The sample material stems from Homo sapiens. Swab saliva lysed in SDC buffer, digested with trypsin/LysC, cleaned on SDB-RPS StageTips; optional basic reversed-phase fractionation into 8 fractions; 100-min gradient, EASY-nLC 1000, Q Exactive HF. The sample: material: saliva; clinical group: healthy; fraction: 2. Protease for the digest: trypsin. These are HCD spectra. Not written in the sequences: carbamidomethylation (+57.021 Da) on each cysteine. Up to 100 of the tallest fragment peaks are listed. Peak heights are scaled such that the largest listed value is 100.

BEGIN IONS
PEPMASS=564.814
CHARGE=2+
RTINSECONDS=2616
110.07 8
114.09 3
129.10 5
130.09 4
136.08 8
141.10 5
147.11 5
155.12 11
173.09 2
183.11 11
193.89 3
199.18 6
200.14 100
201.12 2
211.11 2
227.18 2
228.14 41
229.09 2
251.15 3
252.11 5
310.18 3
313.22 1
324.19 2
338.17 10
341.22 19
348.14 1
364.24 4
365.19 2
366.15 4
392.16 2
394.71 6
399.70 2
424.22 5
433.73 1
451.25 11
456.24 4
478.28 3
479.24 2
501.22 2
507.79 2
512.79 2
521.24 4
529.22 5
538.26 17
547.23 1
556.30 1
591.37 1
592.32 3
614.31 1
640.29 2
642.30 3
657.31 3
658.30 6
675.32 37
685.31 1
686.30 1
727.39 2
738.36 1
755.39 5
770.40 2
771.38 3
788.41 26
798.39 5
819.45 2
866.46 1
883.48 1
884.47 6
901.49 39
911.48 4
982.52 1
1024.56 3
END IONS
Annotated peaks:
y1 +K: 147.11
y2 +Y: 310.18
y3 +N: 424.22
y4 +N: 538.26
y5 +H: 675.32
y5^2: 338.17
y6 +I: 788.41
y6^2: 394.71
y7 +L: 901.49
y7^2: 451.25
y8^2 +I: 507.79
b2 +NI: 228.14
b3 +L: 341.22
b5 +IH: 591.37
b7 +NN: 819.45
b8 +Y: 982.52
y1-H2O: 129.10
y1-NH3: 130.09
y4-NH3: 521.24
y5-NH3: 658.30
y6-NH3: 771.38
y7-NH3: 884.47
b2-NH3: 211.11
b3-NH3: 324.19
a2: 200.14
a3: 313.22
p-NH3^2: 556.30
int. IL-CO: 199.18
int. IL: 227.18
int. NN: 229.09
int. IH: 251.15
int. HN: 252.11
int. LIH: 364.24
int. IHN: 365.19
int. HNN: 366.15
int. NNY: 392.16
int. LIHN: 478.28
int. IHNN: 479.24
int. HNNY: 529.22
imm H: 110.07
imm Y: 136.08
Proposed sequence: NILIHNNYK
Confidence: firm, 99%
Next best: nothing close
PTMs: none; Elemental formula: C51H81N15O14; Theoretical neutral mass: 1127.6087 Da; Explained intensity: 82%; Cleavages seen: 8 of 8; Protein match: Transmembrane protease serine 11D (TMPRSS11D, O60235); Residues: 257-265; Observed mass: 1127.613 Da; Order not fixed by the main ion series: none